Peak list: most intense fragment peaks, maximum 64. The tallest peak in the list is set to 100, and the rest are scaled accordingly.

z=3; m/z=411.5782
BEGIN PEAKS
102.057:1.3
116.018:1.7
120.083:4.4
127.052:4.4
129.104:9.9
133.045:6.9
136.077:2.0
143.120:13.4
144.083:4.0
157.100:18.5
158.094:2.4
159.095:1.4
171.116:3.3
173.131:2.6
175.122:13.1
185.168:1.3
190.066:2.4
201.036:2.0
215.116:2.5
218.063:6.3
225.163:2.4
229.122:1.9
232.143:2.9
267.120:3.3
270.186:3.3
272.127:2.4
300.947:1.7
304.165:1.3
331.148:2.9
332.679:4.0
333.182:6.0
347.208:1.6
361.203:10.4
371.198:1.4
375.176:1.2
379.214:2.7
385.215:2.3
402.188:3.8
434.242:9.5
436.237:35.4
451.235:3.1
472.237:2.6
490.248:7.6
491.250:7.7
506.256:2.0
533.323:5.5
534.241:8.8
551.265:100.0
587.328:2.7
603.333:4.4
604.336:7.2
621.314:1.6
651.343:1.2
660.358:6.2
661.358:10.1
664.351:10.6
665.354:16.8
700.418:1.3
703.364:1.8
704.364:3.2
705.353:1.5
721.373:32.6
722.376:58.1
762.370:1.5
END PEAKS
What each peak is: y1 +R 175.122 | y3 +TA 347.208 | y4 +S 434.242 | b3 +MKD 375.176 | b5 +IV 587.328 | b6 +I 700.418 | y1-NH3 158.094
Best candidate: MKDIVIVSTAR
Assignment confidence: 0.90
Also possible: n/a
Mods: none
Elemental formula: C53H97N15O16S
Bond coverage: 6 of 10
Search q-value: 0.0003
Organism: Brochothrix thermosphacta
Observed mass: 1231.713 Da

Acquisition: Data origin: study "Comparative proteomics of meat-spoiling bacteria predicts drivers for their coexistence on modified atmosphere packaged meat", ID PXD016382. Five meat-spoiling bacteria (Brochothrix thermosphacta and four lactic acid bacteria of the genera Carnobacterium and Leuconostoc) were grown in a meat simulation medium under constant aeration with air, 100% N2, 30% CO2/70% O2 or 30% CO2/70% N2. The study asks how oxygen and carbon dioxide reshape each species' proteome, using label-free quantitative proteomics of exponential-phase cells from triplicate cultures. Conditions of this sample: material: bacterial cells; medium: meat simulation medium; time: exponential growth phase. Digestion: trypsin. Note that the data were acquired on Q Exactive HF-X with HCD fragmentation.